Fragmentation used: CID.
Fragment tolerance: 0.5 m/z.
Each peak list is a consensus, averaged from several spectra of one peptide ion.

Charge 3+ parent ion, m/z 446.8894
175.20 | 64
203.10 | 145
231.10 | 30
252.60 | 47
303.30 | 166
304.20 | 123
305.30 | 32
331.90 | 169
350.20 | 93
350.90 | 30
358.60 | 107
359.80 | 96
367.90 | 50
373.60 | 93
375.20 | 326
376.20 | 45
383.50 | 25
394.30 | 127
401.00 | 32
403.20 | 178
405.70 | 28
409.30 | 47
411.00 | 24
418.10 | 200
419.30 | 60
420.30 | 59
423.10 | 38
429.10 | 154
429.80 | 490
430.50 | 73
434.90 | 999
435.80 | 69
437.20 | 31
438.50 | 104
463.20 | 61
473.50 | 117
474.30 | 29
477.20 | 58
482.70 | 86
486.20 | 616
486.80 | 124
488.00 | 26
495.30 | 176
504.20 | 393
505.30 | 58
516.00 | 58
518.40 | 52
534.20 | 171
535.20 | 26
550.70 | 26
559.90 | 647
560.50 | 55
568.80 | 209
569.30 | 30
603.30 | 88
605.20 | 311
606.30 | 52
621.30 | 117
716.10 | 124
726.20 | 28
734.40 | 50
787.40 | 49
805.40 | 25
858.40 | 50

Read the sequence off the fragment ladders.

The precursor at m/z 446.8894 with charge 3+ has a neutral mass of 1337.646 Da.

With water plus a proton (19.018) as the starting point, the y ladder from the C-terminus reads:
y2 304.20: +285.18 = a gap that fits E + R, or V + W (order open)
y3 375.20: +71.00 = A
y4 504.20: +129.00 = E
y5 605.20: +101.00 = T
y7 805.40: +200.20 = a gap that fits A + E, or C + P, or L/I + S, or T + V (order open)
Delta mass, final y ion to intact peptide (MH+): 533.25 = a gap, left open

b-ion ladder, read starting at the N-terminus, from a single proton (1.007):
b2 203.10: +202.09 = a gap that fits A + M, or C + V, or D + S, or T + T (order open)
b3 350.20: +147.10 = F
b4 463.20: +113.00 = L/I
b5 534.20: +71.00 = A
b6 621.30: +87.10 = S
b7 734.40: +113.10 = L/I

Together the steps give <202.09>FLASLTEA<285.18>, with each open stretch written as its mass. Read L as L or I.

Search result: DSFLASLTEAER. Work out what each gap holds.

Gap 202.09 -> DS (202.059)
Gap 285.18 -> ER (285.144)
Calculated mass 1337.646 Da; observed 1337.646 Da.

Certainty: confident
Peak labels:
  203.10 b2
  252.60 y4(2+)
  303.30 y5(2+)
  304.20 y2
  350.20 b3
  375.20 y3
  376.20 y3 13C
  394.30 y7-H2O(2+)
  403.20 y7(2+)
  418.10 b8(2+)
  429.80 y8-H2O(2+)
  463.20 b4
  482.70 b9(2+)
  486.20 y4-H2O or y9-H2O(2+)
  495.30 y9(2+)
  504.20 y4
  505.30 y4 13C
  518.40 b10(2+)
  534.20 b5
  535.20 b5 13C
  559.90 y10-H2O(2+)
  568.80 y10(2+)
  603.30 b6-H2O or y11-H2O(2+)
  605.20 y5
  606.30 y5 13C
  621.30 b6
  734.40 b7
  787.40 y7-H2O
  805.40 y7
  858.40 y8-H2O